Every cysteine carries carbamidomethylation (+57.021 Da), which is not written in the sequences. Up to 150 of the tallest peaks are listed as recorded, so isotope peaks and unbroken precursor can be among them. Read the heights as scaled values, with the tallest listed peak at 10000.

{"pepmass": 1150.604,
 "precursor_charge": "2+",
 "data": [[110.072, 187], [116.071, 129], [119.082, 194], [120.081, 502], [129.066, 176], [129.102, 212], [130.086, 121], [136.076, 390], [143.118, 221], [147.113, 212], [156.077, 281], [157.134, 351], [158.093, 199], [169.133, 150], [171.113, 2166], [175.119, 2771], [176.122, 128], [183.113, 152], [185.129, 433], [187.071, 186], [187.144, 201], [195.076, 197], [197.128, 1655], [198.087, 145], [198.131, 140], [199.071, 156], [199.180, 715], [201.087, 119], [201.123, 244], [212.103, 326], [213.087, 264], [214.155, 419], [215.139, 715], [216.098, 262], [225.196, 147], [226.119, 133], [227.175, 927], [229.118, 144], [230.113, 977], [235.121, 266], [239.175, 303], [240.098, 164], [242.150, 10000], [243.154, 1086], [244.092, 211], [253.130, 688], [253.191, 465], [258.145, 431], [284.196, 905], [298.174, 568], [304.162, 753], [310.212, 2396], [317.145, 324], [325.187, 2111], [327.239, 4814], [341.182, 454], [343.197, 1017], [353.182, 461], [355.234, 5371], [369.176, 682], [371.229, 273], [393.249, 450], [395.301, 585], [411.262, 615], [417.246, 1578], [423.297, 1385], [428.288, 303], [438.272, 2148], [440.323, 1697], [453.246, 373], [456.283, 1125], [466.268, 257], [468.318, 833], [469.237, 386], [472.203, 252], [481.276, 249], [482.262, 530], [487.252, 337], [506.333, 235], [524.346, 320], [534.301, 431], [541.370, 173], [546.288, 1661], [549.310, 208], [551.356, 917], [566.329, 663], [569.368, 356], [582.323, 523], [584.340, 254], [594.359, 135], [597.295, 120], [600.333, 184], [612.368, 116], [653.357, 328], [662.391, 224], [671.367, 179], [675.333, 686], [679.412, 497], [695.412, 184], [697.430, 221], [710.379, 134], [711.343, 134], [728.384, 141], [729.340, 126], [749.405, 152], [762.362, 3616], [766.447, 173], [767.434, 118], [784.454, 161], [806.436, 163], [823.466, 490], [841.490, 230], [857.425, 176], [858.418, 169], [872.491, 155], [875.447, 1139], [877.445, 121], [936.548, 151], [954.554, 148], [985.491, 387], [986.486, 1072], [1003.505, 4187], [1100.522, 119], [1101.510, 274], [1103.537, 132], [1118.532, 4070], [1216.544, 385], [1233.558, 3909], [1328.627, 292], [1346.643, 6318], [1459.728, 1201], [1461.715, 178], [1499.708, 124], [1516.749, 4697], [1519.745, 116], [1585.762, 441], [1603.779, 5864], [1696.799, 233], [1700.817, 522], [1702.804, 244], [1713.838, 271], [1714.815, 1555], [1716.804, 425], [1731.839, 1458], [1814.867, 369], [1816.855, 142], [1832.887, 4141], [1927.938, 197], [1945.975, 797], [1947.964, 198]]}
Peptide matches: {"LGALLTQSGILDDQISEELER": "very strong"}
Elemental formula: C98H166N26O37; Calculated mass: 2299.1907 Da; Explained intensity: 79%; Neutral mass: 2299.193 Da
Labelled peaks: 129.066 -> internal GA, 143.118 -> a2, 157.134 -> internal AL-CO, 158.093 -> y1-NH3, 171.113 -> b2, 175.119 -> y1, 176.122 -> y1 isotope, 183.113 -> internal IS-H2O, 185.129 -> internal AL, 187.144 -> internal LT-CO, 197.128 -> internal LT-H2O, 198.087 -> internal QS-H2O, 198.131 -> internal LT-H2O isotope, 199.180 -> internal LL-CO, 201.123 -> internal IS, 212.103 -> internal TQ-H2O, 214.155 -> a3, 215.139 -> internal LT, 216.098 -> internal QS, 227.175 -> internal LL, 229.118 -> internal LD, 230.113 -> internal TQ, 242.150 -> b3, 243.154 -> b3 isotope, 244.092 -> internal DQ, 258.145 -> internal SGI, 284.196 -> internal GIL, 304.162 -> y2, 317.145 -> internal TQS, 325.187 -> internal LTQ-H2O, 327.239 -> a4, 343.197 -> internal LTQ, 355.234 -> b4, 371.229 -> internal SGIL, 417.246 -> y3, 440.323 -> a5, 456.283 -> internal LLTQ, 468.318 -> b5, 472.203 -> internal LDDQ, 541.370 -> a6, 546.288 -> y4, 551.356 -> b6-H2O, 569.368 -> b6, 675.333 -> y5, 679.412 -> b7-H2O, 697.430 -> b7, 762.362 -> y6, 766.447 -> b8-H2O, 767.434 -> b8-NH3, 784.454 -> b8, 823.466 -> b9-H2O, 858.418 -> y7-NH3, 875.447 -> y7, 936.548 -> b10-H2O, 954.554 -> b10, 985.491 -> y8-H2O, 986.486 -> y8-NH3, 1003.505 -> y8, 1100.522 -> y9-H2O, 1101.510 -> y9-NH3, 1118.532 -> y9, 1216.544 -> y10-NH3, 1233.558 -> y10, 1328.627 -> y11-H2O, 1346.643 -> y11, 1459.728 -> y12, 1516.749 -> y13, 1585.762 -> y14-H2O, 1603.779 -> y14, 1713.838 -> y15-H2O, 1714.815 -> y15-NH3, 1731.839 -> y15, 1814.867 -> y16-H2O, 1832.887 -> y16, 1945.975 -> y17

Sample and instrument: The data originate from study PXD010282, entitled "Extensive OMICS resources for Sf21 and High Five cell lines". Species listed for the study: Spodoptera frugiperda and Trichoplusia ni. Recorded for this sample: strain: Sf21; material: cells; extract: tryptic peptides, high pH reversed-phase prefractionated; method: MaxQuant Andromeda peak list, HCD FTMS. For digestion, trypsin was used. Processing: isotope clusters collapsed and converted to charge 1; other peaks left as measured.